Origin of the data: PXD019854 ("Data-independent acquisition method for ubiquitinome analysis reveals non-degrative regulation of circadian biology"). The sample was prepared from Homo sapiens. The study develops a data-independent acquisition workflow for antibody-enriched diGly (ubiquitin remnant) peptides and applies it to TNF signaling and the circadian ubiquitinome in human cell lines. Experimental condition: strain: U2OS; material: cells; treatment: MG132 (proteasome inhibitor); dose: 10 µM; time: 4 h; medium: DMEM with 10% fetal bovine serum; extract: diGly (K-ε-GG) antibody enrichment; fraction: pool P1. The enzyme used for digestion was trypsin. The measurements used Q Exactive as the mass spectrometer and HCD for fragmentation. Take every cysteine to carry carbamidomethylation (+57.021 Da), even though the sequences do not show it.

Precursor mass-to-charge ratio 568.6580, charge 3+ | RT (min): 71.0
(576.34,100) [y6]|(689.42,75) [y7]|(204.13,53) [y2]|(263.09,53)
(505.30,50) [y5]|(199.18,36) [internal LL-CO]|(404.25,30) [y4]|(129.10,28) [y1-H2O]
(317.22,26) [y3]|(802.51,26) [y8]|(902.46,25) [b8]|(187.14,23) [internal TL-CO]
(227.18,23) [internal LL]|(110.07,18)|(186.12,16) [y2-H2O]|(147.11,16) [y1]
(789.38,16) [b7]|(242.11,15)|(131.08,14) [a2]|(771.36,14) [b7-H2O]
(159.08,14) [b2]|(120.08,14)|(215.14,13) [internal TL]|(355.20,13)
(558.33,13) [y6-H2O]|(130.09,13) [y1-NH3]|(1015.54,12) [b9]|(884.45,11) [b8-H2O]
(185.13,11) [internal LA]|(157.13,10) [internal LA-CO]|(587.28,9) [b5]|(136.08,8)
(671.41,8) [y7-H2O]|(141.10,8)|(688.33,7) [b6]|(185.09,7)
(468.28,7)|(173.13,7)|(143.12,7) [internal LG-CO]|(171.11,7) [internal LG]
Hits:
* GTGK[+114.0429]ETTLLLATSLGK - 99%
PTMs: a diglycine remnant of ubiquitin on K4; Elemental formula: C73H130N20O26; Calculated monoisotopic mass: 1702.9465 Da; Error: +3.3 ppm; Share of listed intensity explained: 83%; Backbone bonds with an ion: 12 of 15; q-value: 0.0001; Taxon: Homo sapiens